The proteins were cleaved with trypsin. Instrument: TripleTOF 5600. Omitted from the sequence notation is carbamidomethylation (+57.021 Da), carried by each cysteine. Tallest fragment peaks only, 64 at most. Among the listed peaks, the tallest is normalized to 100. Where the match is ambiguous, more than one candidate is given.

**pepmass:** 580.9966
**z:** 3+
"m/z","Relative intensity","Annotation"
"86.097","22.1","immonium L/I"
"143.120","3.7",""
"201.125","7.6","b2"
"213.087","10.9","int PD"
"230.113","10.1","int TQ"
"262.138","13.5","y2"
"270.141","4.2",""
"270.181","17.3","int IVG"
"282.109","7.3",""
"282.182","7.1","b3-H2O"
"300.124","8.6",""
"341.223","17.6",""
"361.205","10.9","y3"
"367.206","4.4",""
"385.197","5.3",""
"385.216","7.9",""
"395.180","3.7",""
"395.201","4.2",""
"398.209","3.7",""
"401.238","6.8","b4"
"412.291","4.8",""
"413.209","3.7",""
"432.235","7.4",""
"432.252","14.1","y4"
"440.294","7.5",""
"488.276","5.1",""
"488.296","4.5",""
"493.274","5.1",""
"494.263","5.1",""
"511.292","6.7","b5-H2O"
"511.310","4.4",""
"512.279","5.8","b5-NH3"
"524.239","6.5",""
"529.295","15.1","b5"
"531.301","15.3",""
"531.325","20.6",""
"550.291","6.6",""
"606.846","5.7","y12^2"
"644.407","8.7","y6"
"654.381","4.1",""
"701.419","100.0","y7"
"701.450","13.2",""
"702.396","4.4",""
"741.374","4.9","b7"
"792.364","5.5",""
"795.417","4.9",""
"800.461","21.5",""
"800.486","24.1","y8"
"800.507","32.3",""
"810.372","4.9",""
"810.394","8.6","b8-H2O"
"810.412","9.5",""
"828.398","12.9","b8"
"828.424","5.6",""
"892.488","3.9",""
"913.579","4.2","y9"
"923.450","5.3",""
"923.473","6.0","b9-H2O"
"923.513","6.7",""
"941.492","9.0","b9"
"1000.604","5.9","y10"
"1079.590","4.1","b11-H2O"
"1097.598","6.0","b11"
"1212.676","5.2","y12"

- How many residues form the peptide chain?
  Length: 17 residues.

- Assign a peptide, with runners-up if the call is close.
  ISVTQPDSIVGIVAVDK (confidence 0.99)

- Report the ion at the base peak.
  It is y7 at m/z 701.419: the last 7 residues (GIVAVDK), charge 1+.